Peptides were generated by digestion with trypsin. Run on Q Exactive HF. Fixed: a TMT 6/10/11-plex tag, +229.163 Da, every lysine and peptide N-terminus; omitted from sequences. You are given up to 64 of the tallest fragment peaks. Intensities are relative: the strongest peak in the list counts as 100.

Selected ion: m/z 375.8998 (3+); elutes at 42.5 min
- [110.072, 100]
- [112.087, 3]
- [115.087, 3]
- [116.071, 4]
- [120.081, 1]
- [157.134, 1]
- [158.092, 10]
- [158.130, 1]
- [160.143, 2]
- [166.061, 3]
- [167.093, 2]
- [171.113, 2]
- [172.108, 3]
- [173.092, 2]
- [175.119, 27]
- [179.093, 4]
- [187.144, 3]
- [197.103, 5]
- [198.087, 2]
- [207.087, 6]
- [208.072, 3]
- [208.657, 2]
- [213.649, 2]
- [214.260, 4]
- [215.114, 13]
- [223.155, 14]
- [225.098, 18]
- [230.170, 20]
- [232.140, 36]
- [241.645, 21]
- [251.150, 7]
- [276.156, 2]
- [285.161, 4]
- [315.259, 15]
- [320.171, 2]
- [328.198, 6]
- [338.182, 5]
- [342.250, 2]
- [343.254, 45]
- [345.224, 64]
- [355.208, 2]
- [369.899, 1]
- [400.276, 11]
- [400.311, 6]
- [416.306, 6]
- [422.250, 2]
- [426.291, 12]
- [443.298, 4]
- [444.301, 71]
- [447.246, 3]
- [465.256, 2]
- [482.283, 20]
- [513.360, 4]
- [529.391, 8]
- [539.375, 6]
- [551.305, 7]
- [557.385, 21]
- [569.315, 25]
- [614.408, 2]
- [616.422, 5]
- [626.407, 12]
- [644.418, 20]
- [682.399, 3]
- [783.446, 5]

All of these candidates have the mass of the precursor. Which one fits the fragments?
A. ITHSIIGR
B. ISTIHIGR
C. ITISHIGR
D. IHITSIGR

Option C. Number of matched b and y ions: 7 for A, 8 for B, 13 for C and 5 for D.

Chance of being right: 0.99
Annotation: 110.072: Imm-H, 112.087: Imm-R-NH3, 158.092: y1-NH3, 171.113: IG internal, 175.119: y1, 197.103: SH-CO internal, 207.087: SH-H2O internal, 215.114: y2-NH3, 223.155: HI-CO internal, 225.098: SH internal, 230.170: cleaved tag, 232.140: y2, 241.645: y4 2+, 251.150: HI internal, 276.156: y5-H2O 2+, 285.161: y5 2+, 315.259: a1, 320.171: ISH-H2O internal, 328.198: y3-NH3, 338.182: ISH internal, 343.254: b1, 345.224: y3, 369.899: p-H2O 3+, 416.306: a2, 426.291: b2-H2O, 444.301: b2, 465.256: y4-NH3, 482.283: y4, 529.391: a3, 539.375: b3-H2O, 551.305: y5-H2O, 557.385: b3, 569.315: y5, 616.422: a4, 626.407: b4-H2O, 644.418: b4, 682.399: y6, 783.446: y7